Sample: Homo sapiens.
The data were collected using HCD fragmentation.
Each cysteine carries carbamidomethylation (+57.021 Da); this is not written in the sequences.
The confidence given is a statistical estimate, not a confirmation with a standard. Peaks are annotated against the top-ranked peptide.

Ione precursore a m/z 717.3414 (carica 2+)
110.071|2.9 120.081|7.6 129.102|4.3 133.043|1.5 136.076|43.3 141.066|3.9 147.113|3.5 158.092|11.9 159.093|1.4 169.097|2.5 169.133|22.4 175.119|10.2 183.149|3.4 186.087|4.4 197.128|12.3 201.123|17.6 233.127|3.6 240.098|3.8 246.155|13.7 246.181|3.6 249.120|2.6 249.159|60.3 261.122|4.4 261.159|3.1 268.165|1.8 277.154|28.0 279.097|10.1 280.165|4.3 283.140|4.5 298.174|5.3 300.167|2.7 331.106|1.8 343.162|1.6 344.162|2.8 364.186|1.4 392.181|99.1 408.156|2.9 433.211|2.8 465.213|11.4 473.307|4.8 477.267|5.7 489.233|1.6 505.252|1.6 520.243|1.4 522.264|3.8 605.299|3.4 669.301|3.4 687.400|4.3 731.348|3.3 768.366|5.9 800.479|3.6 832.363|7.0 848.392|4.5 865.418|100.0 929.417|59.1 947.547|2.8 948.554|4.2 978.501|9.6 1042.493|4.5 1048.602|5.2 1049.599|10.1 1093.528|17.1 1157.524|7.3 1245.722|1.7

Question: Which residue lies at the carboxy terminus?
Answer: Arginine, symbol R.

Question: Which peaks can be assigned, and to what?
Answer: 865.42: y7-CH4SO | 392.18: b3 | 249.16: a2 | 929.42: y7 | 136.08: imm. Y | 277.15: b2 | 1093.53: y9-CH4SO | 246.16: y2 | 158.09: y1-NH3 | 465.21: y7++ | 175.12: y1 | 279.10: YD internal | 978.50: y8-CH4SO | 120.08: imm. F | 1157.52: y9 | 832.36: y6 | 768.37: y6-CH4SO | 1042.49: y8 | 261.12: PY internal | 522.26: y4 | 233.13: PY-CO internal | 669.30: y5 | 605.30: y5-CH4SO | 408.16: PYM[Oxidation] internal | 433.21: y7-CH4SO++ | 489.23: YDIP internal | 364.19: a3

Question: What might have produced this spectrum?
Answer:
1. LYDIPYM[Oxidation]FEAR (0.99)

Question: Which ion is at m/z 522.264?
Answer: The ion at m/z 522.264 is y4, corresponding to the last 4 residues (FEAR), charge 1+.

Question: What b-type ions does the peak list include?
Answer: b2 and b3.

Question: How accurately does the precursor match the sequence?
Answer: The theoretical m/z is 717.3421, which gives an error of -1.0 ppm.